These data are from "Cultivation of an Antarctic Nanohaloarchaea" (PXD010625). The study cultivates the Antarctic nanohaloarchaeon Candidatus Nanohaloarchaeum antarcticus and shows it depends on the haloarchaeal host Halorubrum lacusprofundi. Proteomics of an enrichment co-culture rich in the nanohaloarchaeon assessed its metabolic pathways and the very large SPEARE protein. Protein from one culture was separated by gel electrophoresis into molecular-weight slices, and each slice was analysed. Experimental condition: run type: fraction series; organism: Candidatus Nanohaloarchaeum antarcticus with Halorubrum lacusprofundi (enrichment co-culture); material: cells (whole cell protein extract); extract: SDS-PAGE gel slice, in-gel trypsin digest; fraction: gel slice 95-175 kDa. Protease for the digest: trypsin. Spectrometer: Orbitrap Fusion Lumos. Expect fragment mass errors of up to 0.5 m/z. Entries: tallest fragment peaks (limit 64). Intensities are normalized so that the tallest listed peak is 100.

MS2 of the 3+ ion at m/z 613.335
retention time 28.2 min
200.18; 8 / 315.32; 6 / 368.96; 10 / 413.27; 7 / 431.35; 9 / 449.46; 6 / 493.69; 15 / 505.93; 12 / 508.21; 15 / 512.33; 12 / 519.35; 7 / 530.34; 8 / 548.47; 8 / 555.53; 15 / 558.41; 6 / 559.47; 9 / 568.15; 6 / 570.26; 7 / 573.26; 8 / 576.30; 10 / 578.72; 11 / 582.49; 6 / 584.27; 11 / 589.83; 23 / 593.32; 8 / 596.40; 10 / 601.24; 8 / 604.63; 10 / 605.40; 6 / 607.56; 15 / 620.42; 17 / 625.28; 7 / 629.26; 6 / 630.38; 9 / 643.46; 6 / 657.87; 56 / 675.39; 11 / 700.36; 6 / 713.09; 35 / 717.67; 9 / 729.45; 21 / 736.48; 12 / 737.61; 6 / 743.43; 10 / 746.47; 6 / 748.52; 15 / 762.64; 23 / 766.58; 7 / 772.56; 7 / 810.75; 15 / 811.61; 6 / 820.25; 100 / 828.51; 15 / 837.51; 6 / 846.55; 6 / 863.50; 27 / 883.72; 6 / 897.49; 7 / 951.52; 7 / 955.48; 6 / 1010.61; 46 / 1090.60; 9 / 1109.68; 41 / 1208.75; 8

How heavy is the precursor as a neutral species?
1836.983 Da = 3 × (m/z − 1.00728).

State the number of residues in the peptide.
A total of 17 residues.

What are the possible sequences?
1) AKDVDTVVFDKTGTLTK 99%

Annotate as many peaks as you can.
200.18: b2; 315.32: b3; 493.69: b14+++; 505.93: y9++; 512.33: b5-NH3; 519.35: y5; 555.53: y10++; 589.83: y16+++; 607.56: precursor-H2O+++; 620.42: y6; 630.38: b6; 713.09: y13++; 729.45: b7; 748.52: y7; 762.64: y14++; 820.25: y15++; 828.51: b8; 837.51: b16-H2O++; 863.50: y8; 1010.61: y9; 1090.60: b10; 1109.68: y10; 1208.75: y11

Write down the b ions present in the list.
b2, b3, b6, b7, b8, b10 and b14.

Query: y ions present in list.
y5, y6, y7, y8, y9, y10, y11, y13, y14, y15 and y16.